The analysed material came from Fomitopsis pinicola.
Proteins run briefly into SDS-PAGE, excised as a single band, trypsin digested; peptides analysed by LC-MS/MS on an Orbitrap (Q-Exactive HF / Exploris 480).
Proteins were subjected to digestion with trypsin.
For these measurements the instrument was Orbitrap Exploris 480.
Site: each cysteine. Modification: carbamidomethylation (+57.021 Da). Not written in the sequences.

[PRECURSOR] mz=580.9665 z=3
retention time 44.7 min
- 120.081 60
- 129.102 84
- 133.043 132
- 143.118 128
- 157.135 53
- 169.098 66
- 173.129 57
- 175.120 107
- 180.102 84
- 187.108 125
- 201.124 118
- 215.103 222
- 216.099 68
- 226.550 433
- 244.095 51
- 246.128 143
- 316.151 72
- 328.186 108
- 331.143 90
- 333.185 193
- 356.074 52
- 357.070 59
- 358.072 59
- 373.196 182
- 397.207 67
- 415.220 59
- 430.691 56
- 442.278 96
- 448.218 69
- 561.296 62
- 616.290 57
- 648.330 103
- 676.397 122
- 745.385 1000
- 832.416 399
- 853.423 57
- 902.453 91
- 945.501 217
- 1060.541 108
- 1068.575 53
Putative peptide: AVCIASASGFTPHPVAR (0.90)
Modifications: only the fixed ones
Molecular formula: C76H121N23O22S
Monoisotopic mass: 1739.8777 Da
Mass error: -0.0 ppm
Backbone bonds with an ion: 5 of 16
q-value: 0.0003
Neutral mass: 1739.878 Da
Peaks accounted for:
- y1, 175.120
- y4, 442.278
- y6, 676.397
- y10, 1068.575
- b3, 331.143
- y11-H2O 2+, 561.296
- a2, 143.118
- immonium F, 120.081
- immonium C(cam), 133.043
Probable co-eluting peptide: VDLSPSLDGTR (2+, m/z 580.30): b2 215.103, b3 328.186, b4 415.220, y4 448.218, y6 648.330, y7 745.385, y8 832.416, y9 945.501